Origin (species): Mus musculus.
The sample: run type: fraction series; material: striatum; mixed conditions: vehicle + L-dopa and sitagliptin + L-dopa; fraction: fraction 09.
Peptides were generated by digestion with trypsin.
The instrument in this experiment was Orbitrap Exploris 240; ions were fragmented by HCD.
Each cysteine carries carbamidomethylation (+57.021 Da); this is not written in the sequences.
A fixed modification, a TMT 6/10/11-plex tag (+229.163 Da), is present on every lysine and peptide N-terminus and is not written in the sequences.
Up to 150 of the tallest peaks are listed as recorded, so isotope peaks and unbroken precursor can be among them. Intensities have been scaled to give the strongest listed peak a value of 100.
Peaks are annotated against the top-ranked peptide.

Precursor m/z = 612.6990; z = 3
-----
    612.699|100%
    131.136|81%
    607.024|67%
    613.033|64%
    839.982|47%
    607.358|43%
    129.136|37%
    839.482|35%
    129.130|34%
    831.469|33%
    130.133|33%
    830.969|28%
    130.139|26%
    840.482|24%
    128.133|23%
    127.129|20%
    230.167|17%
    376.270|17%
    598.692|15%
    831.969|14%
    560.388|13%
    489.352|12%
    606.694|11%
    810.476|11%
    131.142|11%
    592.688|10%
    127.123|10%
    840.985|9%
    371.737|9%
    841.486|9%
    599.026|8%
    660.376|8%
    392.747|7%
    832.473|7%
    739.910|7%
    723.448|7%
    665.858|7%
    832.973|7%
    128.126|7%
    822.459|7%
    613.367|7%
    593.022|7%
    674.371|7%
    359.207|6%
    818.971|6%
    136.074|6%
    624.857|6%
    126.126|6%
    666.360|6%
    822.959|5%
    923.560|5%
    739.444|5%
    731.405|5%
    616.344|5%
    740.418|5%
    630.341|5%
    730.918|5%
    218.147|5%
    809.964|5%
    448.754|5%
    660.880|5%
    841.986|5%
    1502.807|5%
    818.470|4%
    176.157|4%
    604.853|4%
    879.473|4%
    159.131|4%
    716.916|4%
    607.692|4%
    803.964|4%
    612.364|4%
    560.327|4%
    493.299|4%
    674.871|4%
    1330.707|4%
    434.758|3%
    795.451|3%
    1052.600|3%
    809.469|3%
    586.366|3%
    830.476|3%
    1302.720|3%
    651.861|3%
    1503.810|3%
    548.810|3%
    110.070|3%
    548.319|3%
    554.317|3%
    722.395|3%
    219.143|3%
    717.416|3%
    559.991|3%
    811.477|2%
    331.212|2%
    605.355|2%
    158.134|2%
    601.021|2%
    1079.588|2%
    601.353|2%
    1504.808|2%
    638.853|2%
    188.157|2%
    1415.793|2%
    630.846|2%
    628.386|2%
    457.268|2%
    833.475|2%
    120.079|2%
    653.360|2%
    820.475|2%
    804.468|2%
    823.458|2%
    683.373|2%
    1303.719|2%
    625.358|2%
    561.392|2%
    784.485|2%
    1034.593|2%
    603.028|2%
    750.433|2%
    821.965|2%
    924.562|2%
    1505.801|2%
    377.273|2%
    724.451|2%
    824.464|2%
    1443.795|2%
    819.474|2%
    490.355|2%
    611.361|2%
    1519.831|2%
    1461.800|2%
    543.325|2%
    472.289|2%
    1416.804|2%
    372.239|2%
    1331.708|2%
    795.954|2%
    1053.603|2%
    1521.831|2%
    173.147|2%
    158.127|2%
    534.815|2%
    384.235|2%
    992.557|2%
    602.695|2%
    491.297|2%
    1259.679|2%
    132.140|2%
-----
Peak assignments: 126.126 = tag reporter | 127.123 = tag reporter | 127.129 = tag reporter | 128.126 = tag reporter | 128.133 = tag reporter | 129.130 = tag reporter | 129.136 = tag reporter | 130.133 = tag reporter | 130.139 = tag reporter | 131.136 = tag reporter | 131.142 = tag reporter | 132.140 = tag reporter isotope | 136.074 = immonium Y | 230.167 = cleaved tag | 331.212 = a1 | 359.207 = b1 | 376.270 = y1 | 377.273 = y1 isotope | 384.235 = b4-NH3++ | 392.747 = b4++ | 448.754 = b5-NH3++ | 457.268 = b5++ | 472.289 = b2 | 489.352 = y2 | 490.355 = y2 isotope | 493.299 = y10+++ | 548.319 = b7-H2O++ | 548.810 = b7-NH3++ | 560.388 = y3 | 561.392 = y3 isotope | 604.853 = y8++ | 605.355 = y8++ isotope | 606.694 = prec-H2O+++ | 607.024 = prec-NH3+++ | 607.358 = prec-NH3+++ isotope | 607.692 = prec-NH3+++ 2nd isotope | 612.699 = prec+++ | 613.033 = prec+++ isotope | 613.367 = prec+++ 2nd isotope | 628.386 = b3 | 630.341 = b8-NH3++ | 630.846 = b8-NH3++ isotope | 638.853 = b8++ | 665.858 = b9-NH3++ | 666.360 = b9-NH3++ isotope | 674.371 = b9++ | 674.871 = b9++ isotope | 722.395 = b10-NH3++ | 723.448 = y4 | 724.451 = y4 isotope | 730.918 = b10++ | 739.444 = y10++ | 784.485 = b4 | 810.476 = y5 | 811.477 = y5 isotope | 923.560 = y6 | 924.562 = y6 isotope | 1034.593 = y7-H2O | 1052.600 = y7 | 1053.603 = y7 isotope | 1259.679 = b8-NH3 | 1330.707 = b9-NH3 | 1331.708 = b9-NH3 isotope | 1443.795 = b10-NH3
Candidates: {"ELRREISYAIK": 0.99}
Chemical formula: C77[13C]8H144N20[15N]2O22
Error: -15.4 ppm
Measured neutral mass: 1835.075 Da